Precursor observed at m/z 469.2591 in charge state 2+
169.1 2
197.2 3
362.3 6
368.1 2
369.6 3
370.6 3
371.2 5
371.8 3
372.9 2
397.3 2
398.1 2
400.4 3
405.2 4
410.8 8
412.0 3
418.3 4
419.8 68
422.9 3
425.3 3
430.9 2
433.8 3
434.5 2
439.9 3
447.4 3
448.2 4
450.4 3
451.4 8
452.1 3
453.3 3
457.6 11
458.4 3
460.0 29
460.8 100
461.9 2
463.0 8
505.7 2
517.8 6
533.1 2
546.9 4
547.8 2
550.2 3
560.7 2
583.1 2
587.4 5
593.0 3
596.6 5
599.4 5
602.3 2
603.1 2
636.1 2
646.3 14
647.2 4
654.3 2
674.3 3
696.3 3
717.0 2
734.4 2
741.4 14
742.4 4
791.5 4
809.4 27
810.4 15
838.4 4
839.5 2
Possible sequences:
  VPSLEHAGK [firm, 99%]
Mods: none
Chemical formula: C41H68N12O13
Error: +0.8 ppm
Explained intensity: 32%
Backbone bonds with an ion: 5 of 8
Protein match: Uncharacterized protein (KP509_10G009200, A0A8T2TUS9)
Order taken from the database: E5-A7, G8-K9
Annotated peaks: 419.8 y8++; 460.0 parent-H2O++; 646.3 b6-NH3; 741.4 y7; 838.4 y8; 647.2 b6-NH3 isotope; 742.4 y7 isotope; 197.2 b2; 839.5 y8 isotope; 654.3 y6; 169.1 a2; 397.3 b4; 734.4 b7

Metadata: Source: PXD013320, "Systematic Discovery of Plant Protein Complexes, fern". Derived from Ceratopteris richardii. Recorded for this sample: run type: fraction series; material: frond extract; extract: native extract, size exclusion chromatography. Digestion protease: trypsin. Instrument | Orbitrap Fusion. Fragment tolerance: 0.5 m/z.